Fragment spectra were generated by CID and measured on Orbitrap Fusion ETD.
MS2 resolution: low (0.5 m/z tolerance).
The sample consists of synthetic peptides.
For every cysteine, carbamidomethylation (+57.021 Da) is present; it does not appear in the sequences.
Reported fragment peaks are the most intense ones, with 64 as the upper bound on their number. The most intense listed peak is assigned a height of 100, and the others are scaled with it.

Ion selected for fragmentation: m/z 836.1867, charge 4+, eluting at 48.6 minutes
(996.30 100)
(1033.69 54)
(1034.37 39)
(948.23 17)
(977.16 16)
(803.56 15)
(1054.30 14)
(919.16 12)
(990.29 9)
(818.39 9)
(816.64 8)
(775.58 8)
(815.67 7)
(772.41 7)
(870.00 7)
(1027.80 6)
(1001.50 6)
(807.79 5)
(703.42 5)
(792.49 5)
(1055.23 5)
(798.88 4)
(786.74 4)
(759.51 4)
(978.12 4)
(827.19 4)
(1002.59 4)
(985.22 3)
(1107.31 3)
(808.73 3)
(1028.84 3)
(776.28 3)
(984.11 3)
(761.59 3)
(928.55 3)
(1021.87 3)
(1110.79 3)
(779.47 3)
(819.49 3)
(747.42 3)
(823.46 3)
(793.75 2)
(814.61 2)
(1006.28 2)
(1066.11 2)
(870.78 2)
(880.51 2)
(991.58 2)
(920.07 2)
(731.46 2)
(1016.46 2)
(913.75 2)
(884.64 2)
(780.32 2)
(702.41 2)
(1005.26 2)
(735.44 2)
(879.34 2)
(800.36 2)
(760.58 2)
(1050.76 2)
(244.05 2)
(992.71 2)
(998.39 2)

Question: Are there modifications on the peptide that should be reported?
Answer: None to report.

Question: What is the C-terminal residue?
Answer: Lysine (K).

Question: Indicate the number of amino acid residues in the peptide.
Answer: Number of residues: 29.

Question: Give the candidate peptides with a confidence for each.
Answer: DQLGSSFYSHLPELHIFQIKGEIANQLEK (confidence 99%)

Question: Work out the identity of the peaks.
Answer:
244.05  b2
702.41  y6
735.44  b7
884.64  y15^2
919.16  y23^3
948.23  y24^3
977.16  y25^3
990.29  y26-H2O^3 or y26-NH3^3
996.30  y26^3
1001.50  y9
1002.59  y9 isotope
1033.69  y27^3
1054.30  y18^2
1110.79  y19^2

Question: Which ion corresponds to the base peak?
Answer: For m/z 996.30, the assignment is y26^3: the last 26 residues (GSSFYSHLPELHIFQIKGEIANQLEK), charge 3+.